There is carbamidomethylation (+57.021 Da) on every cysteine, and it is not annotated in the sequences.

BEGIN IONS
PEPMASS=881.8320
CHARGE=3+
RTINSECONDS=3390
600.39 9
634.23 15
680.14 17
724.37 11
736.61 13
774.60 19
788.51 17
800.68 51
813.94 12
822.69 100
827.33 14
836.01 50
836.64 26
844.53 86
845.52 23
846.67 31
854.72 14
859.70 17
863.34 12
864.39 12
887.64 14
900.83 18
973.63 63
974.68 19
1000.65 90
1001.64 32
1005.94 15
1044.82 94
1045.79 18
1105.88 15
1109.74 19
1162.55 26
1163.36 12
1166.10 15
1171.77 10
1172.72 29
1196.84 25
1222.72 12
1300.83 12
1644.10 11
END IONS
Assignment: IVRGGGTFVLPVFQQAEPLSLLSSK (confidence 0.99)
Elemental formula: C122H199N31O34
Monoisotopic mass: 2642.4796 Da
Intensity explained: 77%
Source protein: Flotillin-like protein FloT (floT, O32076)
Taxon: Bacillus subtilis
Observed mass: 2642.474 Da
Order taken from the database: I1-G4, G5-F8, P11-V12, P18-L19, S20-L21, S23-K25
Assignments: 724.37 -> y13^2, 736.61 -> b14^2, 788.51 -> b8, 800.68 -> b15^2, 822.69 -> y15^2, 836.01 -> b16^2, 844.53 -> y8, 845.52 -> y8 iso1, 887.64 -> b9, 900.83 -> b17^2, 973.63 -> y9, 974.68 -> y9 iso1, 1000.65 -> b10, 1001.64 -> b10 iso1, 1005.94 -> b19^2, 1044.82 -> y10, 1045.79 -> y10 iso1, 1105.88 -> b21^2, 1109.74 -> y21^2, 1162.55 -> b22^2, 1172.72 -> y11, 1196.84 -> b12 or b23-18^2, 1300.83 -> y12, 1644.10 -> y15

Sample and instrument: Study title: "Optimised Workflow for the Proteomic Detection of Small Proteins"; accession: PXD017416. The sample originates from Bacillus subtilis subsp. subtilis str. 168. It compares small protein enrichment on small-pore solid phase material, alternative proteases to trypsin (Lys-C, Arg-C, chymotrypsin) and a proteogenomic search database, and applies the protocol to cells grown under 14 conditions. Experimental condition: strain: 168 trp+; material: cells (intracellular proteins); extract: Lys-C digest; method: LTQ Orbitrap Elite, CID. The sample was digested using trypsin. Fragmentation: CID. Expect fragment mass errors of up to 0.5 m/z.